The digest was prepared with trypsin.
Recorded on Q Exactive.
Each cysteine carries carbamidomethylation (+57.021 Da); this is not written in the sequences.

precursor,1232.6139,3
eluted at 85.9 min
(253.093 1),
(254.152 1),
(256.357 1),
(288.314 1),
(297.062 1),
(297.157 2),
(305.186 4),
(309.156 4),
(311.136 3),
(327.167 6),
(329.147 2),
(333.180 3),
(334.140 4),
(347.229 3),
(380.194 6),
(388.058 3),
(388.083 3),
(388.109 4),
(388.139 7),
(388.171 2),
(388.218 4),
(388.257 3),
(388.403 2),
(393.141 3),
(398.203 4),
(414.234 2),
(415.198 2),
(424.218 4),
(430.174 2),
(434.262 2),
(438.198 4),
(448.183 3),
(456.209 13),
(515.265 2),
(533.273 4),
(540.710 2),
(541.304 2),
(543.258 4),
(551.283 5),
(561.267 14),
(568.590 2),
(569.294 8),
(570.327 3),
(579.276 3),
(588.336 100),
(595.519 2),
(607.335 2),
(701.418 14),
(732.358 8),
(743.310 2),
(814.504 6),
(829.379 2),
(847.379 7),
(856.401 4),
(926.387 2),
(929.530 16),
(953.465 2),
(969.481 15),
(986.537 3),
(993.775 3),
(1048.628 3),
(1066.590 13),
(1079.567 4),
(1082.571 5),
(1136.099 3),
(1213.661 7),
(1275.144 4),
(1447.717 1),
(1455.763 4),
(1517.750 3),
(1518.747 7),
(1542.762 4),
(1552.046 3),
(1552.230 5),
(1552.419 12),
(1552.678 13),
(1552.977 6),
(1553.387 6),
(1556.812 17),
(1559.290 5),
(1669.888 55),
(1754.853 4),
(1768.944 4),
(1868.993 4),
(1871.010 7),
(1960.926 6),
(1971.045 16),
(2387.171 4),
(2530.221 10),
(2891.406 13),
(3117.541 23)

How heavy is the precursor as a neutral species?
That works out to 3694.820 Da: (m/z − 1.00728) × 3.

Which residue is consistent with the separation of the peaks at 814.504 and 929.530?
Subtraction gives 115.026, which matches the residue mass of aspartate (D) (115.027).

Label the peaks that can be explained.
y3 +SIK = 347.229 | y4 +S = 434.262 | y6 +PG = 588.336 | y7 +L = 701.418 | y8 +I = 814.504 | y9 +D = 929.530 | y10 +H = 1066.590 | y11 +F = 1213.661 | y11²⁺ = 607.335 | y13 +NQ = 1455.763 | y14 +T = 1556.812 | y15 +L = 1669.888 | y16 +V = 1768.944 | y18 +TT = 1971.045 | y20²⁺ +NW = 1136.099 | y22²⁺ +YD = 1275.144 | y27 = 3117.541 | y27²⁺ = 1559.290 | b6 = 579.276 | y6-H2O = 570.327 | b3-H2O = 254.152 | b5-H2O = 398.203 | b6-H2O = 561.267 | a6 = 551.283 | internal-HD = 253.093 | internal-PQT-H2O = 309.156 | internal-PQT = 327.167 | internal-PGSS = 329.147 | internal-YDN = 393.141 | internal-PQTE = 456.209 | internal-PQTEI = 569.294 | internal-PQTEIY = 732.358

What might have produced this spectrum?
TLGGSYPQTEIYDNWTTVLTNQFHDILPGSSIK
Confidence in the match: 99%
Other contenders: nothing close

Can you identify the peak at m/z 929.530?
Assignment for m/z 929.530: y9, i.e. the last 9 residues (DILPGSSIK), charge 1+.

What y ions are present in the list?
y3, y4, y6, y7, y8, y9, y10, y11, y13, y14, y15, y16, y18, y20, y22 and y27.